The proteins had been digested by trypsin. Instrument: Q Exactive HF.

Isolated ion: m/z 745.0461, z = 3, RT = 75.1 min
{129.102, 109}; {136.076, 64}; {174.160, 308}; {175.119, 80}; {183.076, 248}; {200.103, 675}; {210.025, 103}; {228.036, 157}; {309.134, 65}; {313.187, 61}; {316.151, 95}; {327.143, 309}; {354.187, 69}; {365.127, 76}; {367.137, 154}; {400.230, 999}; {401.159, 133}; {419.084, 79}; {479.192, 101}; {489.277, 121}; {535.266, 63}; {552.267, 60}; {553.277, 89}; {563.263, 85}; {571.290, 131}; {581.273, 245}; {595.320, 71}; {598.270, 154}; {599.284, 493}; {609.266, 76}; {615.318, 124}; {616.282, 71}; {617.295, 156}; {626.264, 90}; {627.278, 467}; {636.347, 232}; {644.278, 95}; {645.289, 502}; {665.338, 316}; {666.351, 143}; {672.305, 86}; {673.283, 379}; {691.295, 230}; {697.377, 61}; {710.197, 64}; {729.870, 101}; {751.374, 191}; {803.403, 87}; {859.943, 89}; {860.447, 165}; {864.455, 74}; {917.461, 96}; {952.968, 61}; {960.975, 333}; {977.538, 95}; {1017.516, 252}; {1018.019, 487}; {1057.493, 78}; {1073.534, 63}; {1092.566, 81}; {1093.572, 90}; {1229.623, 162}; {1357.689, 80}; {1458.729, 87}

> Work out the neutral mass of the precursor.
2232.116 Da. Working: subtract the proton mass 1.00728 from the m/z, then multiply by 3.

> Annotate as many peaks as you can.
175.119 = y1 | 183.076 = b2-NH3 | 200.103 = b2 | 313.187 = b3 | 316.151 = internal ISD | 489.277 = y4 | 571.290 = b10++ | 615.318 = y10++ | 636.347 = y5 | 729.870 = y12++ | 751.374 = y6 | 803.403 = y13++ | 859.943 = y14++ | 860.447 = y14++ isotope | 864.455 = y7 | 917.461 = y15++ | 960.975 = y16++ | 977.538 = y8 | 1017.516 = y17++ | 1018.019 = y17++ isotope | 1092.566 = y9 | 1093.572 = y9 isotope | 1229.623 = y10 | 1357.689 = y11 | 1458.729 = y12

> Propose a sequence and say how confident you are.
{"AQISDLFTQHDLIDFSLNR": 0.99}